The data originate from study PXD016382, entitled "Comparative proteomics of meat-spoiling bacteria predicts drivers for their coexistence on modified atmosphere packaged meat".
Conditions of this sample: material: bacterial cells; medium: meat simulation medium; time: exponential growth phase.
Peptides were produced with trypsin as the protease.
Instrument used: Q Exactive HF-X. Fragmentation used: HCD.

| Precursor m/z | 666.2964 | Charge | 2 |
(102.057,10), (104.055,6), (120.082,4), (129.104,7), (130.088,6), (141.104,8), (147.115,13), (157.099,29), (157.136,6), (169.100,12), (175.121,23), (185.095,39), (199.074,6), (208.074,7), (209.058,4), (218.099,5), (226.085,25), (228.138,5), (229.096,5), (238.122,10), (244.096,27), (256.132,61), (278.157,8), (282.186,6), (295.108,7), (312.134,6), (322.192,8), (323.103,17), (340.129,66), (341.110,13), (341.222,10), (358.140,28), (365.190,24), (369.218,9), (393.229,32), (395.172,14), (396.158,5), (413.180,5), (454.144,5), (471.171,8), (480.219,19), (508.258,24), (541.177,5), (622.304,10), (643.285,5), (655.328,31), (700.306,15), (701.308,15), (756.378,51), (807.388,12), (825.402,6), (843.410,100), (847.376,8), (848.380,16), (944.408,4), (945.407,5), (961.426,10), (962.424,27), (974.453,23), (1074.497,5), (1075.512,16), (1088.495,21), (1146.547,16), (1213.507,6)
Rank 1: ENNMSTFDAFR (99%)
Formula: C56H82N16O20S; Calculated monoisotopic mass: 1330.5612 Da; Precursor mass error: +12.8 ppm; Share of listed intensity explained: 49%; Bonds covered: 9 of 10; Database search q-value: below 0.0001; Residues the ladder does not order: E1-N2
Fragment annotation: 843.410 [y7+]; 340.129 [b3-H2O+]; 756.378 [y6+]; 393.229 [y3+]; 655.328 [y5+]; 358.140 [b3+]; 244.096 [b2+]; 226.085 [b2-H2O+]; 508.258 [y4+]; 974.453 [y8+]; 175.121 [y1+]; 1088.495 [y9+]; 341.110 [b3-NH3+]; 102.057 [a1+]; 471.171 [b4-H2O+]; 322.192 [y2+]; 825.402 [y7-H2O+]; 104.055 [M immonium]; 229.096 [int NN]; 120.082 [F immonium]